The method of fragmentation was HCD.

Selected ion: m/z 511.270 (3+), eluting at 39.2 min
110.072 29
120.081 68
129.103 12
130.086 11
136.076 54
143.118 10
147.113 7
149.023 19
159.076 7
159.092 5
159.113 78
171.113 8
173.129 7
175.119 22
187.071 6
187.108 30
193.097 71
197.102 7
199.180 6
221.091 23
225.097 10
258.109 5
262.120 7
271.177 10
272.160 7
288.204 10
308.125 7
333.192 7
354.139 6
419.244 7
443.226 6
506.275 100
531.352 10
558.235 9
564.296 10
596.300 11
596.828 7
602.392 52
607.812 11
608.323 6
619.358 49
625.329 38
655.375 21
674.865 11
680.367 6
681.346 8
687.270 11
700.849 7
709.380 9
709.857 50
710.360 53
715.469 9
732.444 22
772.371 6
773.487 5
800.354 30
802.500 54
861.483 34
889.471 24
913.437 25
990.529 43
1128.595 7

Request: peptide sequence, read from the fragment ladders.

The precursor's neutral mass is 1530.788 Da, given m/z 511.270 and charge 3+.

Starting from water plus a proton (19.018), the y series reads from the C-terminus:
y1 175.119: +156.101 = R
y2 288.204: +113.085 = L/I
y3 419.244: +131.040 = M
y4 506.275: +87.031 = S
y5 619.358: +113.083 = L/I
y6 732.444: +113.086 = L/I
y7 861.483: +129.039 = E
y8 990.529: +129.046 = E
Going from the last y ion to the whole peptide (MH+): 541.27 = unidentified residues

b ladder (N-terminus first), start = proton (1.007):
b2 171.113: +170.106 = possibly A + V, or G + L/I
b? 800.354: +629.241 = unidentified residues
b? 913.437: +113.083 = L/I

The complement of y 990.529 lies 371.16 from b 171.113: unidentified residues

That gives <gap 170.106><gap 371.16>EELLSMLR; these steps do not settle the rest. L = Leu or Ile.

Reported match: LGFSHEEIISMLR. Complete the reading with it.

170.106: LG, 170.106 by calculation
371.16: FSH, 371.159 by calculation
The peptide's calculated mass is 1530.786 Da.

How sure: 0.99
Annotation: 175.119 = y1 +R, 288.204 = y2 +L, 419.244 = y3 +M, 506.275 = y4 +S, 619.358 = y5 +I, 732.444 = y6 +I, 861.483 = y7 +E, 990.529 = y8 +E, 564.296 = y9++ +H, 607.812 = y10++ +S, 681.346 = y11++ +F, 709.857 = y12++ +G, 171.113 = b2 +LG, 800.354 = b7, 913.437 = b8 +I, 271.177 = y2-NH3, 700.849 = y12-H2O++, 143.118 = a2, 197.102 = internal SH-CO, 225.097 = internal SH, 354.139 = internal SHE, 110.072 = imm. H, 120.081 = imm. F, 710.360 = y12++ iso1